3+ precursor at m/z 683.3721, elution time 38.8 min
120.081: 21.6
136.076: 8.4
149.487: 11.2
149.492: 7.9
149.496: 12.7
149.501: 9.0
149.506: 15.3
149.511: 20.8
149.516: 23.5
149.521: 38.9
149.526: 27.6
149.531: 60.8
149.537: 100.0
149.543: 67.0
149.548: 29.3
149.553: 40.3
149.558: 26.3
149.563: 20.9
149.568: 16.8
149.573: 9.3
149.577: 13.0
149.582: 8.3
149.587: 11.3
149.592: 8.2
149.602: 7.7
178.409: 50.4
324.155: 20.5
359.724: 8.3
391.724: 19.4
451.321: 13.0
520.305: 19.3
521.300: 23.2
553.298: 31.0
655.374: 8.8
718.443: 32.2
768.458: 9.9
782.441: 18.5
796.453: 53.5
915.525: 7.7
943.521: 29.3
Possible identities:
1) [TMTpro]-NTYIFPPEPSM[Oxidation]K[TMTpro] - fairly confident, 90%
Modifications: a TMTpro tag on the N-terminus, oxidation on M11 and a TMTpro tag on K12 | Bonds covered: 5 of 11 | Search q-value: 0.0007 | Protein match: Methylmalonyl-CoA mutase, mitochondrial (MMUT, P22033) | Species: Homo sapiens
Annotation:
  451.321 y1
  782.441 y4
  391.724 y4^2
  553.298 y7^2
  520.305 b2
  796.453 b4
  943.521 b5
  718.443 y4-CH4SO
  359.724 y4-CH4SO^2
  521.300 y7-CH4SO^2
  655.374 a3
  768.458 a4
  915.525 a5
  324.155 PPE internal
  120.081 imm(F)
  136.076 imm(Y)

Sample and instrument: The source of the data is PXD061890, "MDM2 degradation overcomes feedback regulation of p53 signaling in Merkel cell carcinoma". This sample is of Homo sapiens origin. Peptides were generated by digestion with trypsin. Run on Orbitrap Fusion Lumos, fragmented with HCD.